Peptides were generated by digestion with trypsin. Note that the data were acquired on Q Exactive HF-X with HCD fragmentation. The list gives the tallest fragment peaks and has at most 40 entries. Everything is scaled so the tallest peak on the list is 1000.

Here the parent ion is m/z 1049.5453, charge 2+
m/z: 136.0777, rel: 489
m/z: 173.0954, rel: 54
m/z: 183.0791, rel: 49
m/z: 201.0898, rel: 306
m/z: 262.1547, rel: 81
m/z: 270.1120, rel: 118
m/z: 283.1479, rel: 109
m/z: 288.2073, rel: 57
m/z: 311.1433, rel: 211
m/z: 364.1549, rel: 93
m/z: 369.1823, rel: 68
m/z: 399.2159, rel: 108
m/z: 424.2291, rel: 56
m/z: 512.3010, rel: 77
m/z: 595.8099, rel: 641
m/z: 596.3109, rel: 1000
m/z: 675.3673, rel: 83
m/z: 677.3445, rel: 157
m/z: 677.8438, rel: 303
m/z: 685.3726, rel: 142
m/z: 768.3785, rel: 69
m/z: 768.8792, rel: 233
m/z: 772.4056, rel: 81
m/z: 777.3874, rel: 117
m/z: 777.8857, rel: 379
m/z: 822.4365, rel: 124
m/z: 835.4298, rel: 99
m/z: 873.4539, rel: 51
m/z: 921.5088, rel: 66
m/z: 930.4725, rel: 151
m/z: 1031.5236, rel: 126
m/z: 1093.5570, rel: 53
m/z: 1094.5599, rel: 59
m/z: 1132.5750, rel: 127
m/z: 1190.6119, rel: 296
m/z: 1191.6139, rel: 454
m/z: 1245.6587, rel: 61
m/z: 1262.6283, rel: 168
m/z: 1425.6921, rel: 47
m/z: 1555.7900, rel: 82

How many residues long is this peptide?
19 residues in total.

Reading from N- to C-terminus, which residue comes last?
The residue is arginine (R).

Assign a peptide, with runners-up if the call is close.
ADSLRYFLTTGTSPGQDLR
Estimated confidence: 0.99

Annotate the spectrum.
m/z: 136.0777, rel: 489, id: Y immonium
m/z: 173.0954, rel: 54, id: ?
m/z: 183.0791, rel: 49, id: ?
m/z: 201.0898, rel: 306, id: ?
m/z: 262.1547, rel: 81, id: ?
m/z: 270.1120, rel: 118, id: ?
m/z: 283.1479, rel: 109, id: ?
m/z: 288.2073, rel: 57, id: y2
m/z: 311.1433, rel: 211, id: ?
m/z: 364.1549, rel: 93, id: ?
m/z: 369.1823, rel: 68, id: b4-H2O
m/z: 399.2159, rel: 108, id: ?
m/z: 424.2291, rel: 56, id: internal-YFL
m/z: 512.3010, rel: 77, id: ?
m/z: 595.8099, rel: 641, id: ?
m/z: 596.3109, rel: 1000, id: ?
m/z: 675.3673, rel: 83, id: ?
m/z: 677.3445, rel: 157, id: ?
m/z: 677.8438, rel: 303, id: ?
m/z: 685.3726, rel: 142, id: y6
m/z: 768.3785, rel: 69, id: ?
m/z: 768.8792, rel: 233, id: ?
m/z: 772.4056, rel: 81, id: y7
m/z: 777.3874, rel: 117, id: ?
m/z: 777.8857, rel: 379, id: ?
m/z: 822.4365, rel: 124, id: ?
m/z: 835.4298, rel: 99, id: ?
m/z: 873.4539, rel: 51, id: y8
m/z: 921.5088, rel: 66, id: ?
m/z: 930.4725, rel: 151, id: y9
m/z: 1031.5236, rel: 126, id: y10
m/z: 1093.5570, rel: 53, id: ?
m/z: 1094.5599, rel: 59, id: ?
m/z: 1132.5750, rel: 127, id: y11
m/z: 1190.6119, rel: 296, id: ?
m/z: 1191.6139, rel: 454, id: ?
m/z: 1245.6587, rel: 61, id: y12
m/z: 1262.6283, rel: 168, id: ?
m/z: 1425.6921, rel: 47, id: ?
m/z: 1555.7900, rel: 82, id: y14